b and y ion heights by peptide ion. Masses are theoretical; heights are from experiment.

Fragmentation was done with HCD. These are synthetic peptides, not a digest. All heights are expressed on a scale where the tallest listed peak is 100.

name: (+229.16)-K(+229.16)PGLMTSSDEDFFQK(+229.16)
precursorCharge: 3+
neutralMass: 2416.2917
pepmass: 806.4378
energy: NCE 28
252.671[1%] [y2++] 294.218[24%] [b1++] 326.205[4%] [y3++] 342.744[1%] [b2++] 371.255[5%] [b3++] 376.276[45%] [y1] 399.739[1%] [y4++] 427.797[22%] [b4++] 493.317[35%] [b5++] 504.334[49%] [y2]
543.841[37%] [b6++] 587.357[16%] [b7++] 587.428[30%] [b1] 630.873[17%] [b8++] 651.403[41%] [y3] 666.319[1%] [y9++] 688.386[60%] [b9++] 752.908[30%] [b10++] 798.471[34%] [y4] 810.421[100%] [b11++]
854.586[3%] [b4] 883.955[29%] [b12++] 913.498[15%] [y5] 915.943[8%] [y14++] 957.490[11%] [b13++] 985.627[3%] [b5] 1021.519[8%] [b14++] 1042.541[10%] [y6] 1086.675[1%] [b6] 1157.568[4%] [y7]
1244.600[5%] [y8] 1331.632[4%] [y9] 1375.766[1%] [b9] 1432.679[3%] [y10]
//

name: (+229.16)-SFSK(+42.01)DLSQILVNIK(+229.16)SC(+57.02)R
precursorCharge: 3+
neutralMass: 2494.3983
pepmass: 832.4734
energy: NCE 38
175.119[21%] [y1] 317.202[19%] [b1] 335.150[5%] [y2] 418.721[28%] [b5++] 422.182[17%] [y3] 446.765[3%] [y5++] 464.271[16%] [b2] 475.263[18%] [b6++] 503.787[6%] [y6++] 518.779[13%] [b7++]
551.303[16%] [b3] 553.321[9%] [y7++] 609.863[14%] [y8++] 639.351[10%] [b9++] 666.405[7%] [y9++] 721.408[17%] [b4] 730.434[4%] [y10++] 779.440[13%] [y4] 830.492[11%] [y12++] 836.435[100%] [b5]
892.524[8%] [y5] 949.519[25%] [b6] 1006.567[27%] [y6] 1036.551[15%] [b7] 1105.635[22%] [y7] 1161.151[5%] [b16++] 1164.610[17%] [b8] 1277.694[8%] [b9] 1331.803[12%] [y9] 1390.778[6%] [b10]
//

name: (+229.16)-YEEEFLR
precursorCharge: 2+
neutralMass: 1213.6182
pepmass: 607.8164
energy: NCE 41
175.119[100%] [y1] 288.203[8%] [y2] 393.234[21%] [b1] 435.271[23%] [y3] 522.276[36%] [b2] 564.314[19%] [y4] 651.319[57%] [b3] 693.357[16%] [y5] 780.361[91%] [b4] 822.399[10%] [y6]
927.430[21%] [b5]
//